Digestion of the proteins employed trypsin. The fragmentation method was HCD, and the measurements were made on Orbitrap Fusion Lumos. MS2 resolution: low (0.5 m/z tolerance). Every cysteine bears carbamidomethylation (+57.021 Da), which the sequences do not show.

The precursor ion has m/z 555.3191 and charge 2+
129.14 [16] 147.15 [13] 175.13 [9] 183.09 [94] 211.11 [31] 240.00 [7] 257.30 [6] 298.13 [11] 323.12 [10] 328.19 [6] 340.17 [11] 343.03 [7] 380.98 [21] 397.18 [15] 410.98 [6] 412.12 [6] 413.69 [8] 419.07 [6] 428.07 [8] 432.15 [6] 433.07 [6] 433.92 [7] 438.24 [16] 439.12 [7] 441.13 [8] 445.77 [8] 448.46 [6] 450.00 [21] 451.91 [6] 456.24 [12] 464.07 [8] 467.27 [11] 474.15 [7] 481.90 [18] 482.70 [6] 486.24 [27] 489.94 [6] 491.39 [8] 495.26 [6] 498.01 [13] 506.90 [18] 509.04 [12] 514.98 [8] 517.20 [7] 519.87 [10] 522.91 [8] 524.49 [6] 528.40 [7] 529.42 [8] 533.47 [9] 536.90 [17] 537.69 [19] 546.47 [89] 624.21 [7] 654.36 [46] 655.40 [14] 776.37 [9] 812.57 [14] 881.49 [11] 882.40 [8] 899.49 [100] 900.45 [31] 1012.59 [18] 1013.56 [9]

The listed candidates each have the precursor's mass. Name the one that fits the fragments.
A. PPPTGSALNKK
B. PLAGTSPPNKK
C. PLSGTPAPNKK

Best fit: C

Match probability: 99%
Fragment annotation:
* 129.14 = y1-H2O
* 147.15 = y1
* 183.09 = a2
* 211.11 = b2
* 298.13 = b3
* 438.24 = b5-H2O
* 439.12 = b5-H2O 13C
* 456.24 = b5
* 486.24 = y4
* 506.90 = y10^2+
* 546.47 = p-H2O^2+
* 624.21 = b7
* 654.36 = y6
* 655.40 = y6 13C
* 812.57 = y8
* 881.49 = y9-H2O
* 899.49 = y9
* 900.45 = y9 13C
* 1012.59 = y10
* 1013.56 = y10 13C